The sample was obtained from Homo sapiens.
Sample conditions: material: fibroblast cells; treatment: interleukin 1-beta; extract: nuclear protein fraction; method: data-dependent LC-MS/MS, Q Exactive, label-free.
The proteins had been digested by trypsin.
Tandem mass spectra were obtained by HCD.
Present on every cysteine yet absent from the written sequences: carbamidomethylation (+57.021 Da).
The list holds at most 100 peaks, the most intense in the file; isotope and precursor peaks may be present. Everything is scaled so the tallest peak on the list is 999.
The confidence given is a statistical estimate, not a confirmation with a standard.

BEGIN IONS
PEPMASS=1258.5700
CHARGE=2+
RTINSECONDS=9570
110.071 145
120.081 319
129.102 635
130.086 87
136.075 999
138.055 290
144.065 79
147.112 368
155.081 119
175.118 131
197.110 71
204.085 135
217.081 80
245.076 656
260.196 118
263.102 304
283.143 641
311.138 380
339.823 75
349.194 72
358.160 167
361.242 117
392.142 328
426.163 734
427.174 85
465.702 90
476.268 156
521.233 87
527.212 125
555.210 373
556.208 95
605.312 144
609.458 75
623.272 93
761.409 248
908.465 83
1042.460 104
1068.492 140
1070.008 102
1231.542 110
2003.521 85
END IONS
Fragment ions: 147.112 (y1), 260.196 (y2), 361.242 (y3), 476.268 (y4), 605.312 (y5), 761.409 (y7), 908.465 (y8), 1068.492 (y9), 1231.542 (y10), 311.138 (b2), 426.163 (b3), 555.210 (b4), 129.102 (y1-H2O), 130.086 (y1-NH3), 283.143 (a2), 527.212 (a4), 217.081 (int(DT)), 245.076 (int(DE)), 263.102 (int(FD)), 358.160 (int(DEI)), 392.142 (int(FDE)), 120.081 (imm F), 136.075 (imm Y), 556.208 (b4+i)
Best candidate: YFDEISQDTGKYCFGVEDTLK isolated at M+1
Posterior probability: 90%
Modified residues: only the fixed ones
Molecular formula: C112H163N25O39S
Theoretical neutral mass: 2514.1261 Da
Intensity explained: 80%
Taxon: Homo sapiens
Neutral mass: 2515.125 Da (M+1 peak)
Order not shown by the fragments: Y1-F2, I5-K11, G15-V16